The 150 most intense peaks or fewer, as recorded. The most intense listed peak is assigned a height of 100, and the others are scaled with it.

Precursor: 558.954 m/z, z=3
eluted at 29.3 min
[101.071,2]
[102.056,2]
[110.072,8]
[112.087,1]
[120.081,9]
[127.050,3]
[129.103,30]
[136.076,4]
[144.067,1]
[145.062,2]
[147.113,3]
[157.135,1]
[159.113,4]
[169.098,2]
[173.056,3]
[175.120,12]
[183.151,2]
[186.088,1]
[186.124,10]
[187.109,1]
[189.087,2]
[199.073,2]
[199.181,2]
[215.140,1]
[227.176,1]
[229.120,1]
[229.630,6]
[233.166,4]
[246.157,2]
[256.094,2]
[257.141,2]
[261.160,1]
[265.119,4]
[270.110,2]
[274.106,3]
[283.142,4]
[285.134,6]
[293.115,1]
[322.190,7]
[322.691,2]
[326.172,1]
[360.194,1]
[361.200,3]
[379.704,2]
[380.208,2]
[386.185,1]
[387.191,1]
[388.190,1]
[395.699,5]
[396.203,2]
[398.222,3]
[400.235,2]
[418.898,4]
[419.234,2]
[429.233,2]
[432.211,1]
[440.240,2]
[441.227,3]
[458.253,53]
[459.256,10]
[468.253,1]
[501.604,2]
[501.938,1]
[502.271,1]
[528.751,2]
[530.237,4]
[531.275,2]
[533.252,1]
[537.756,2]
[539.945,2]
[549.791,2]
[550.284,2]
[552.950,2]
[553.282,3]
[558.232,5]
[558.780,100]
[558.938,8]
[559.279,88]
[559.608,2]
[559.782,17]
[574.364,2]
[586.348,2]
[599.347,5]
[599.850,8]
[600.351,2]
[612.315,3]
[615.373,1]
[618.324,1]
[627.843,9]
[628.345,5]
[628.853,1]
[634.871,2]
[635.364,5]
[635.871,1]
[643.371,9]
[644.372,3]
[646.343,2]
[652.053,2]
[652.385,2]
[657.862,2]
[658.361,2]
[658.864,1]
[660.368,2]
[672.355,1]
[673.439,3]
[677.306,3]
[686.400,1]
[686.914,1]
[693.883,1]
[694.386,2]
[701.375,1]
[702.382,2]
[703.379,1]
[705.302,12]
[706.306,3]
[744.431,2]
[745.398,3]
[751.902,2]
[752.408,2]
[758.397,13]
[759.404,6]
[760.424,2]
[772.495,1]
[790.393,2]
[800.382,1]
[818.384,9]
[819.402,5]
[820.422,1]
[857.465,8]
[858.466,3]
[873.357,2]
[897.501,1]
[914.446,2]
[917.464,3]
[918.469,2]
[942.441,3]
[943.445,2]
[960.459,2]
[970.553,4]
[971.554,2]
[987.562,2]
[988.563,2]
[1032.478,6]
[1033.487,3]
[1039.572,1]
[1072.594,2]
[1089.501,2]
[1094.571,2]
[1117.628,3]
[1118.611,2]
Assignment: GDTFHFIVDGKPWR
Conf.: 0.99
PTMs: none | Formula: C79H111N21O20 | Monoisotopic mass: 1673.8314 Da | Bonds covered: 13 of 13 | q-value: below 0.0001 | Protein's organism: Nitratidesulfovibrio vulgaris | Measured neutral mass: 1673.840 Da
Annotation:
458.253  y3
758.397  y6
705.302  b6
175.120  y1
459.256  y3 13C
186.124  internal-GK
643.371  y5
120.081  imm(F)
818.384  b7
627.843  y10(2+)
110.072  imm(H)
857.465  y7
322.190  y5(2+)
285.134  internal-FH
1032.478  b9
759.404  y6 13C
229.630  y3(2+)
628.345  y10(2+) 13C
970.553  y8
233.166  internal-FI-CO
644.372  y5 13C
706.306  b6 13C
1117.628  y9
677.306  a6
917.464  b8
553.282  precursor-NH3(3+)
858.466  y7 13C
274.106  b3
173.056  b2
361.200  y2
398.222  internal-HFI
441.227  y3-NH3
1033.487  b9 13C
429.233  y7(2+)
322.691  y5(2+) 13C
379.704  y6(2+)
752.408  y12(2+) 13C
1089.501  b10
790.393  a7
918.469  b8 13C
257.141  internal-FH-CO
380.208  y6(2+) 13C
971.554  y8 13C
751.902  y12(2+)
145.062  a2
501.604  y12(3+)
552.950  precursor-H2O(3+)
586.348  y4
256.094  b3-H2O
440.240  y3-H2O
539.945  y13(3+)
701.375  y11(2+)
112.087  imm(R-NH3)
533.252  internal-TFHF
261.160  internal-FI
502.271  y12(3+) 13C2
800.382  b7-H2O
501.938  y12(3+) 13C
386.185  internal-TFH

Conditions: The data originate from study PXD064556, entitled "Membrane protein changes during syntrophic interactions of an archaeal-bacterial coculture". Species listed for the study: Nitratidesulfovibrio vulgaris str. Hildenborough and Methanococcus maripaludis S2. Sample conditions: material: whole cells; medium: CCMA medium, anaerobic, 37 °C; time: stationary phase. Protease for the digest: trypsin. Spectra were acquired by HCD fragmentation; the instrument was Orbitrap Exploris 480.